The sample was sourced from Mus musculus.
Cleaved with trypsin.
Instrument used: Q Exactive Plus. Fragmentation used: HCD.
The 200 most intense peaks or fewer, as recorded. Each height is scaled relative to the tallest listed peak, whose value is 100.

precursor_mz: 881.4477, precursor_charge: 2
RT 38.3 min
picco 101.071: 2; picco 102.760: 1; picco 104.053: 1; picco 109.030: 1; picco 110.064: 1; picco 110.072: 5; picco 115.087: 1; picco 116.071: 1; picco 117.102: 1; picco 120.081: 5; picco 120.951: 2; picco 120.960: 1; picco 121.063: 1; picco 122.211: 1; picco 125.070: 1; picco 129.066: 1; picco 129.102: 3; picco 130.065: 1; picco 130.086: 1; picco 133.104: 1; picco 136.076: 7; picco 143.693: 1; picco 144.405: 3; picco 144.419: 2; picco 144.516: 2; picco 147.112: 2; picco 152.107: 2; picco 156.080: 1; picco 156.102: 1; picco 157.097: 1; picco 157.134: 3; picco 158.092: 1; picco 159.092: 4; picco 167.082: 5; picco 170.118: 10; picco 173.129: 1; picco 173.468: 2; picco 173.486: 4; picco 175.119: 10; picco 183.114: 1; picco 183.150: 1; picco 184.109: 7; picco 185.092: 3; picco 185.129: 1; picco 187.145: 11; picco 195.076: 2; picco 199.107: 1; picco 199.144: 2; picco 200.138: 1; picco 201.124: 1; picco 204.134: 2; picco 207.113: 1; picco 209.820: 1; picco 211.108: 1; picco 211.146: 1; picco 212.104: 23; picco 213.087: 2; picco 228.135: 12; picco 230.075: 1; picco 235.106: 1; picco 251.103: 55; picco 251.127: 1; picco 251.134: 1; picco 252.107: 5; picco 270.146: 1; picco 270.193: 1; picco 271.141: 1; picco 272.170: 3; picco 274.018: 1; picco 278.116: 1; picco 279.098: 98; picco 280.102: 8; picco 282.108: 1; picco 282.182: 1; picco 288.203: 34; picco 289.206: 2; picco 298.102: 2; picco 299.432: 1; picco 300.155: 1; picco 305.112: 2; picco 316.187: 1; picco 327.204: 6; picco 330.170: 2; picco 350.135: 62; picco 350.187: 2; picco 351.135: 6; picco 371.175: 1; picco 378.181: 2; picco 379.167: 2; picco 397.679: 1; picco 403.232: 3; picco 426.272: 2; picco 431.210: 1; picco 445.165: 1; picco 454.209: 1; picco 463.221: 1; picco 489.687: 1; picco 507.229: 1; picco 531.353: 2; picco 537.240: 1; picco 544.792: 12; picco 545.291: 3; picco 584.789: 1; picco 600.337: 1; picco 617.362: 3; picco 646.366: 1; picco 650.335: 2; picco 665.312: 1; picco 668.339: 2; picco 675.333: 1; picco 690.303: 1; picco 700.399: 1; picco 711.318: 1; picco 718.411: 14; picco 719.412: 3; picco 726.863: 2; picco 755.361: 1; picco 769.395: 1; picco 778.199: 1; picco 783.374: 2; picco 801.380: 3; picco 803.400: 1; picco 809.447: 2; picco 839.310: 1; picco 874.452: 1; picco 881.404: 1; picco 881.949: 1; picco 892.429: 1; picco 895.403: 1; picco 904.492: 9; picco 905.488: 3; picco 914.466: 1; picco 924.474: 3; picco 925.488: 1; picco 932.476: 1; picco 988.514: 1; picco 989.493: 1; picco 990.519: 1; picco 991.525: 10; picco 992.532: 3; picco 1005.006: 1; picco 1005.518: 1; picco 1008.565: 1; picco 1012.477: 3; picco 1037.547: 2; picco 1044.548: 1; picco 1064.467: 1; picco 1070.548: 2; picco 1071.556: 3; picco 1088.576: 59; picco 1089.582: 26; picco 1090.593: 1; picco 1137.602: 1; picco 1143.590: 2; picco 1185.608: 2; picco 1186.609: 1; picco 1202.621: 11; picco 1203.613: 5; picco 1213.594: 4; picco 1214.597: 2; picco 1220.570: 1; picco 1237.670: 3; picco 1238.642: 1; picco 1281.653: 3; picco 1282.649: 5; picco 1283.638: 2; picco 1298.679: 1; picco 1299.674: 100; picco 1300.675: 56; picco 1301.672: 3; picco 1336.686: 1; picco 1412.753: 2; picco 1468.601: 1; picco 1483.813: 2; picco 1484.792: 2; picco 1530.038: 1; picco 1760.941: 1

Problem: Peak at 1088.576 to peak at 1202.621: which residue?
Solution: Gap: 114.045 | Match: asparagine (N) | Residue mass: 114.043

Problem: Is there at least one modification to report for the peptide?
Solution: The answer is yes: hydroxyisobutyrylation on K11.

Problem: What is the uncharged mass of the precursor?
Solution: Computed: 1760.881 Da. Method: (m/z − 1.00728) × 2.

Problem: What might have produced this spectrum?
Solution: DYALPNPSWTK[hydroxyisobutyryl]DLR
Match confidence: 0.90

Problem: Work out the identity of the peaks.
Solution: y1 175.12, y2 288.20, y3 403.23, y4 617.36, y5 718.41, y6 904.49, y7 991.53, y8 1088.58, y8++ 544.79, y9 1202.62, y10 1299.67, y10++ 650.34, y11 1412.75, b2 279.10, b3 350.14, b4 463.22, y1-NH3 158.09, y2-H2O 270.19, y4-NH3 600.34, y5-H2O 700.40, y8-NH3 1071.56, y10-H2O 1281.65, y10-NH3 1282.65, a2 251.10, int. PS-CO 157.10, int. AL-CO 157.13, int. PS-H2O 167.08, int. LP-CO 183.15, int. PN-CO 184.11, int. PS 185.09, int. AL 185.13, int. YA-CO 207.11, int. LP 211.15, int. PN 212.10, int. YA 235.11, int. ALP 282.18, int. TK[hydroxyisobutyryl] 316.19, int. PSW 371.18, int. PSWTK[hydroxyisobutyryl]D 801.38, imm(Y) 136.08, imm(W) 159.09, a2 isotope 252.11, b2 isotope 280.10, y2 isotope 289.21, b3 isotope 351.14, y8++ isotope 545.29, y5 isotope 719.41, y6 isotope 905.49, y7 isotope 992.53, y8 isotope 1089.58, y8 2nd isotope 1090.59, y10 isotope 1300.68, y10 2nd isotope 1301.67